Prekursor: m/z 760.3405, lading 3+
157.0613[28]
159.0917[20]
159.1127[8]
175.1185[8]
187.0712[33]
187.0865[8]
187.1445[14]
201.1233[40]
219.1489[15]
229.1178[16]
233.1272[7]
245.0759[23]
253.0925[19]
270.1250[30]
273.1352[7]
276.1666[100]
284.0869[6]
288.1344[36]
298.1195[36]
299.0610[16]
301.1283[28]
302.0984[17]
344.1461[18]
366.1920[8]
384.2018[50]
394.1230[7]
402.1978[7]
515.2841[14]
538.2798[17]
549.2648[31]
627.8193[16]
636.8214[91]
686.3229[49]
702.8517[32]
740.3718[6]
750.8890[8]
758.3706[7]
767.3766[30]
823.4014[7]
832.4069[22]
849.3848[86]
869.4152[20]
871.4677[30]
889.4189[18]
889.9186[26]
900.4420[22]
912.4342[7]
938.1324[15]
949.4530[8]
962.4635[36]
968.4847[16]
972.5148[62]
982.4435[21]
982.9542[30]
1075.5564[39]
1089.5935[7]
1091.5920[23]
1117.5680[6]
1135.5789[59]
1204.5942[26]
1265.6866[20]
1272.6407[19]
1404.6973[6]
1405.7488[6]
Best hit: EWGEDEESLELIYHGTDTR
Match confidence: 99%
Next best: none in contention
Mods: none; Explained intensity: 43%; Bond coverage: 12 of 18; Precursor neutral mass: 2278.000 Da; Order taken from the database: E1-W2, G3-E4, D5-E6, S8-L9, G15-D17
Ions assigned:
157.0613[28] "?"
159.0917[20] "imm W"
159.1127[8] "?"
175.1185[8] "y(1)"
187.0712[33] "?"
187.0865[8] "?"
187.1445[14] "?"
201.1233[40] "?"
219.1489[15] "?"
229.1178[16] "?"
233.1272[7] "?"
245.0759[23] "?"
253.0925[19] "?"
270.1250[30] "?"
273.1352[7] "?"
276.1666[100] "y(2)"
284.0869[6] "internal GED-H2O"
288.1344[36] "a(2)"
298.1195[36] "b(2)-H2O"
299.0610[16] "?"
301.1283[28] "?"
302.0984[17] "internal GED"
344.1461[18] "?"
366.1920[8] "?"
384.2018[50] "?"
394.1230[7] "?"
402.1978[7] "?"
515.2841[14] "?"
538.2798[17] "y(9)++"
549.2648[31] "y(5)"
627.8193[16] "?"
636.8214[91] "?"
686.3229[49] "y(6)"
702.8517[32] "y(12)++"
740.3718[6] "?"
750.8890[8] "?"
758.3706[7] "y(13)-H2O++"
767.3766[30] "y(13)++"
823.4014[7] "y(14)-NH3++"
832.4069[22] "?"
849.3848[86] "y(7)"
869.4152[20] "?"
871.4677[30] "?"
889.4189[18] "y(15)++"
889.9186[26] "y(15)++ isotope"
900.4420[22] "?"
912.4342[7] "?"
938.1324[15] "?"
949.4530[8] "?"
962.4635[36] "y(8)"
968.4847[16] "?"
972.5148[62] "?"
982.4435[21] "y(17)++"
982.9542[30] "?"
1075.5564[39] "y(9)"
1089.5935[7] "?"
1091.5920[23] "?"
1117.5680[6] "?"
1135.5789[59] "?"
1204.5942[26] "y(10)"
1265.6866[20] "?"
1272.6407[19] "?"
1404.6973[6] "y(12)"
1405.7488[6] "?"

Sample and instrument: Sample species: Homo sapiens. The sample: run type: fraction series; strain: Hep3B; material: cells; health: hepatocellular carcinoma; method: Q Exactive, data-dependent LC-MS/MS; fraction: fraction 19. Acquired with HCD fragmentation.